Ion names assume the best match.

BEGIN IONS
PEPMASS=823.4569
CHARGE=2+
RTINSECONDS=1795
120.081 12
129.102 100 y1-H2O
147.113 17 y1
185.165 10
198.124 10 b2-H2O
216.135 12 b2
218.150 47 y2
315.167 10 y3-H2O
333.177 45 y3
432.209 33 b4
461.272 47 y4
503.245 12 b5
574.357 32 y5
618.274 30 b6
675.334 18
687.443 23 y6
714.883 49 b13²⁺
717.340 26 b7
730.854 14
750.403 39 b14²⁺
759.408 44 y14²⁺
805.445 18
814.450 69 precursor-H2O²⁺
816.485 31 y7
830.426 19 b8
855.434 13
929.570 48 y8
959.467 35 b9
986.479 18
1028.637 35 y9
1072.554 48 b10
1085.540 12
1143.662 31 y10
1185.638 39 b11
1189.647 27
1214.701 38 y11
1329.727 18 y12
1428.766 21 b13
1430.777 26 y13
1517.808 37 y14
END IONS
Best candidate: KSTDADVLEIIKDAK
Confidence in the match: firm
Not ruled out: nothing close
Mass error: +3.5 ppm
Backbone bonds with an ion: 14 of 14
Protein match: Endothelin-converting enzyme 1 (Celly_1578, F0RA58)

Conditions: Organisms in this study: Cellulophaga lytica and Pseudosulfitobacter pseudonitzschiae. Proteins were cut into peptides with trypsin. The instrument in this experiment was Orbitrap Exploris 480; ions were fragmented by HCD.